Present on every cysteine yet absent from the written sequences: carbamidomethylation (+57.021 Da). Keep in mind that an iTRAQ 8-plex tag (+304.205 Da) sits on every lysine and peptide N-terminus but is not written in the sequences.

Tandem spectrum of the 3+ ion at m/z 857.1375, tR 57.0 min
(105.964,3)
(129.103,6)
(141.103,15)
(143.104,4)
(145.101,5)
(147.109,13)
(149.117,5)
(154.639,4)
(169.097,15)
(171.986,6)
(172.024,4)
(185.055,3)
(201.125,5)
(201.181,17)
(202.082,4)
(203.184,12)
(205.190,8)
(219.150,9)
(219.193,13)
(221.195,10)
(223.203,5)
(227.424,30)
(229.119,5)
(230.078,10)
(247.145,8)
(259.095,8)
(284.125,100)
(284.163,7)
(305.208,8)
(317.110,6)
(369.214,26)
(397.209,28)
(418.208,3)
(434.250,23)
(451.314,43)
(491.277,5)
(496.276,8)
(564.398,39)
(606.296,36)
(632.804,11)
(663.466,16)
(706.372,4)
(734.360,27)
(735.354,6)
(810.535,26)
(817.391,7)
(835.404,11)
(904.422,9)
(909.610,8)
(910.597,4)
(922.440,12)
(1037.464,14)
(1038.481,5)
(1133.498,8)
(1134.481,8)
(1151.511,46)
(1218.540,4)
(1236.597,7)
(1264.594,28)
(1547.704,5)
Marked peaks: 451.314 is y1 +K, 564.398 is y2 +L, 663.466 is y3 +V, 810.535 is y4 +F, 909.610 is y5 +V, 434.250 is b1 +E, 491.277 is b2 +G, 606.296 is b3 +D, 734.360 is b4 +Q, 835.404 is b5 +T, 922.440 is b6 +S, 1037.464 is b7 +N(deam), 1151.511 is b8 +N, 1264.594 is b9 +I, 1547.704 is b12 +PAD, 817.391 is b5-H2O, 904.422 is b6-H2O, 1133.498 is b8-H2O, 1134.481 is b8-NH3, 1236.597 is a9, 141.103 is int PA-CO, 169.097 is int PA, 219.150 is int VF-CO, 229.119 is int DI, 247.145 is int VF, 284.125 is int PAD, 317.110 is int SN(deam)N, 397.209 is int IPAD, 496.276 is int PADIV
Putative peptide: EGDQTSN(deam)NIPADIVFVLK
How sure: 0.95
Modifications: deamidation on N7 | Theoretical neutral mass: 2568.3897 Da | Precursor error: +0.4 ppm | Matched intensity: 69% | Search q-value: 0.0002 | Protein match: DnaJ heat shock protein family (Hsp40) member B1 (DNAJB1, A0A8C2XWW2) | Species: Capra hircus | Neutral mass: 2568.391 Da | Residues whose order the peaks leave open: P10-D12

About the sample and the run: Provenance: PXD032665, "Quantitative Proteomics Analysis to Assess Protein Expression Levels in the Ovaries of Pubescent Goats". The sample analysed here came from Capra hircus. The sample: strain: Anhui white goat; material: ovary; itraq mix: prepubertal and pubertal ovaries. Digestion enzyme: trypsin. The measurements were made on Q Exactive HF.